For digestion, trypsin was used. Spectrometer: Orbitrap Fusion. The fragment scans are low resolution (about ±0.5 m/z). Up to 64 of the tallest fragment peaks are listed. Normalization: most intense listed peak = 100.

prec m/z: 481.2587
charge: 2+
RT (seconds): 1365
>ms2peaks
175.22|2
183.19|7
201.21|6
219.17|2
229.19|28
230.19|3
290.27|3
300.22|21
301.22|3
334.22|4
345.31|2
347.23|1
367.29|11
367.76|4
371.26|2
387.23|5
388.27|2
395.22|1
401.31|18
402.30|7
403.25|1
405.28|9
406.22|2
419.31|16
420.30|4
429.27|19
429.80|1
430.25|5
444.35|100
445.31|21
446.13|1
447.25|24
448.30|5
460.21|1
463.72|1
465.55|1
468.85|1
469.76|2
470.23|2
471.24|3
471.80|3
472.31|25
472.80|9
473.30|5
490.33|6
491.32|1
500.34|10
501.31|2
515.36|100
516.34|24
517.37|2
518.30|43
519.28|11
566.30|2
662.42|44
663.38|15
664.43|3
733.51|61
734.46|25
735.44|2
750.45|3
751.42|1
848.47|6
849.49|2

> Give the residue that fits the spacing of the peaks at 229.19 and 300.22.
Gap 71.03: alanine (A), residue mass 71.04.

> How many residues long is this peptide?
9 residues in total.

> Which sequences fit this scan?
LDAFAPTAR
How sure: 99%

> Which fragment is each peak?
  515.36 y5
  444.35 y4
  733.51 y7
  662.42 y6
  518.30 b5
  229.19 b2
  472.31 parent-H2O^2
  734.46 y7 isotope
  516.34 y5 isotope
  447.25 b4
  300.22 b3
  445.31 y4 isotope
  429.27 b4-H2O
  419.31 a4
  663.38 y6 isotope
  519.28 b5 isotope
  367.29 y7^2
  500.34 b5-H2O
  201.21 a2
  848.47 y8
  490.33 a5
  448.30 b4 isotope
  501.31 b5-H2O isotope
  849.49 y8 isotope
  175.22 y1
  347.23 y3

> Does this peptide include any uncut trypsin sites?
No, none.

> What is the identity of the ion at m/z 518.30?
m/z 518.30 is b5: the first 5 residues (LDAFA), charge 1+.